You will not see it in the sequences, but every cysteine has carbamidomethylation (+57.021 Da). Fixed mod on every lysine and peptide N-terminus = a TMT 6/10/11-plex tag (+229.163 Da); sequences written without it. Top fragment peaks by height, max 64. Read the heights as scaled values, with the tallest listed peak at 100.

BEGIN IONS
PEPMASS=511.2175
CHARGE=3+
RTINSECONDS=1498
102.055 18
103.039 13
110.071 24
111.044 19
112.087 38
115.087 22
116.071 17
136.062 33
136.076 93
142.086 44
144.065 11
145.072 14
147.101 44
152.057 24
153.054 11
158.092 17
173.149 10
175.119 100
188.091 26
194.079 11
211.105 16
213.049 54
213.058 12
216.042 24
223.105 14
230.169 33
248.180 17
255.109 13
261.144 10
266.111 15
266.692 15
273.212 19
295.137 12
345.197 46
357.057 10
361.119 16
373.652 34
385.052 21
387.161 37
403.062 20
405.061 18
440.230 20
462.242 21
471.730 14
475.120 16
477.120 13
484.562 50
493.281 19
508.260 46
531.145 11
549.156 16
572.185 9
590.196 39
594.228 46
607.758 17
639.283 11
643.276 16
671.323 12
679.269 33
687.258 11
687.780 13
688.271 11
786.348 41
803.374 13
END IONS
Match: DYYDRGY[Phospho]DR
Match probability: 0.99
Close rivals: -
Modified residues: phosphorylation on Y7
Precursor error: -2.4 ppm
Intensity explained: 40%
Bonds covered: 6 of 8
Organism: Homo sapiens
Precursor neutral mass: 1530.631 Da
Fragment assignments: 175.119 -> y1 | 590.196 -> y4 | 373.652 -> y5++ | 594.228 -> y8++ | 345.197 -> b1 | 508.260 -> b2 | 671.323 -> b3 | 786.348 -> b4 | 471.730 -> b5++ | 679.269 -> b8++ | 158.092 -> y1-NH3 | 572.185 -> y4-H2O | 112.087 -> immonium R-NH3 | 136.076 -> immonium Y | 216.042 -> immonium Y(ph) | 230.169 -> intact tag

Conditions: Sample species: Homo sapiens. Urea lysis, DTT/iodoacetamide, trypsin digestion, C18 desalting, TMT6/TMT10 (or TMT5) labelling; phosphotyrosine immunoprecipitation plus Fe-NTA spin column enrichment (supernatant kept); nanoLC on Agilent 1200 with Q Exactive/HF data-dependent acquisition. Recorded for this sample: strain: patient-derived xenograft line GBM84; material: glioblastoma xenograft tumour tissue; health: glioblastoma; method: TMT10plex labelling. Proteins were cut into peptides with trypsin. Fragmentation method: HCD.